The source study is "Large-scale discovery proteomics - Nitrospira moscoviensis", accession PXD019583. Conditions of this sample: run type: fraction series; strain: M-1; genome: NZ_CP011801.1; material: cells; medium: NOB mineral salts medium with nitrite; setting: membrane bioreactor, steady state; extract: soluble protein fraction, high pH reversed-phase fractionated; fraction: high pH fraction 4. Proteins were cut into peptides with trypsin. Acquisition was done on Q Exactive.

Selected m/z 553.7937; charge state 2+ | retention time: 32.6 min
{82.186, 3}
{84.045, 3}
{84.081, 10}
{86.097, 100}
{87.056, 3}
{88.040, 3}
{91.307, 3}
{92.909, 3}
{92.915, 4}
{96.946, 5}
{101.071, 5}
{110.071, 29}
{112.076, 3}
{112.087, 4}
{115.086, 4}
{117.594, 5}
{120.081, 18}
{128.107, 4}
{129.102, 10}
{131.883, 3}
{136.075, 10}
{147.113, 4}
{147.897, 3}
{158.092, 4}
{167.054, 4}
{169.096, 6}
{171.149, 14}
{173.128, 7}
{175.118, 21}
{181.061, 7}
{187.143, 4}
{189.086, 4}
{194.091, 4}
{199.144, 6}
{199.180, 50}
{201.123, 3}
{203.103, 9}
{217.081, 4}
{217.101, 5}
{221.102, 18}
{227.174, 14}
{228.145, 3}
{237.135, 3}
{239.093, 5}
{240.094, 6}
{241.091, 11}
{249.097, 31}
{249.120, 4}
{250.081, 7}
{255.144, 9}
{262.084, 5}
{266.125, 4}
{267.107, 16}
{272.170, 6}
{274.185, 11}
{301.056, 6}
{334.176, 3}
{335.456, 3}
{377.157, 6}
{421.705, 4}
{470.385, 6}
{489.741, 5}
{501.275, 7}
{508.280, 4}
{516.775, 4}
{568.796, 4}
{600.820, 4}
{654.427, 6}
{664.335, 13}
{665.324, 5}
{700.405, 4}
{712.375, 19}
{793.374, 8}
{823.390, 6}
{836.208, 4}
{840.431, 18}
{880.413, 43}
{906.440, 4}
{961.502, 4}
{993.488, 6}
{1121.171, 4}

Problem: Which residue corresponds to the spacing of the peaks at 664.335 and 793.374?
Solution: Spacing 129.039 -> glutamate (E), residue mass 129.043.

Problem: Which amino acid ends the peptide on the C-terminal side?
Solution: It is arginine (R).

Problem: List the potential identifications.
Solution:
* ILSEYTQPR (confidence 99%)

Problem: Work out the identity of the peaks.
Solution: 86.097 = imm(L/I) | 199.180 = a2 | 880.413 = y7 | 175.118 = y1 | 227.174 = b2 | 664.335 = y5 | 136.075 = imm(Y) | 255.144 = y2-NH3 | 793.374 = y6 | 501.275 = y4 | 993.488 = y8 | 272.170 = y2 | 101.071 = imm(Q) | 112.087 = imm(R-NH3) | 158.092 = y1-NH3 | 84.045 = imm(E-H2O)

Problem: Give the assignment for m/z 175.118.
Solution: Identity of m/z 175.118: y1 - the last residue (R), charge 1+.

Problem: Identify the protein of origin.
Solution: Cytochrome c-552/4 domain-containing protein (NITMOv2_3615, A0A0K2GHB7), residues 424 to 432.